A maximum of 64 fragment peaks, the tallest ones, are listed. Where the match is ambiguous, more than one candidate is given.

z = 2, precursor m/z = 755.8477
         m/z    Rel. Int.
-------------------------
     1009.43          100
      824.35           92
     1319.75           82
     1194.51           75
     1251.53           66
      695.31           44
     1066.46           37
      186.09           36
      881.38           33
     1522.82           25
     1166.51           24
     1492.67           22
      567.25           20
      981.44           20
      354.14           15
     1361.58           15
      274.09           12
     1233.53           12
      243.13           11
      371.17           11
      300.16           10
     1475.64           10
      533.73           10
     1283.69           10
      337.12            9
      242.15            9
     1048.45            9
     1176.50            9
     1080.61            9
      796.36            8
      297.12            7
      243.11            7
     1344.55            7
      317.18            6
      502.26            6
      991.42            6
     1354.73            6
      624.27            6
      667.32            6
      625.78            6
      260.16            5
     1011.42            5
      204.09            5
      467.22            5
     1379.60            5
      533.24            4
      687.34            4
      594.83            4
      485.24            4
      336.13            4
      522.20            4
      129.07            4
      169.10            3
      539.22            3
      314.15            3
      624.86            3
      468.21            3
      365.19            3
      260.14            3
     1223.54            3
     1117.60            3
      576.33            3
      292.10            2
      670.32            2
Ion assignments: 129.07 internal GA | 186.09 internal GQ | 242.15 y2-H2O | 243.11 internal GQG | 243.13 y2-NH3 | 260.16 y2 | 300.16 y3-NH3 | 314.15 internal QGQ | 317.18 y3 | 371.17 internal GQGQ | 485.24 y5-NH3 | 502.26 y5 | 533.73 b11^2 | 567.25 b5 | 624.27 b6 | 667.32 a7 | 670.32 y7-NH3 | 687.34 y7 | 695.31 b7 | 796.36 a8 | 824.35 b8 | 881.38 b9 | 981.44 a10 | 991.42 b10-H2O | 1009.43 b10 | 1048.45 b11-H2O | 1066.46 b11 | 1166.51 a12 | 1176.50 b12-H2O | 1194.51 b12 | 1223.54 a13 | 1233.53 b13-H2O | 1251.53 b13 | 1361.58 b14-H2O | 1379.60 b14
Likeliest peptide: [Gln->pyro-Glu]-QPRSDGAEGQGQGQL
Match confidence: 99%
Calculated monoisotopic mass: 1509.6808 Da
Precursor mass error: +0.0 ppm
Matched intensity: 72%
Protein match: Nucleoporin NUP188 (NUP188, Q5SRE5)

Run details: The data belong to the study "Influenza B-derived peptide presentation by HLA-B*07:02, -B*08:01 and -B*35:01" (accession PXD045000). Species sampled: Homo sapiens. Recorded for this sample: strain: C1R.B*07:02; material: B-lymphoblastoid cells; genotype: transfected with HLA-B*07:02; treatment: uninfected; extract: HLA class I peptides immunopurified with W6/32 antibody; fraction: pool 6. No protease digestion was performed before the peptides were measured. For these measurements the instrument was Q Exactive.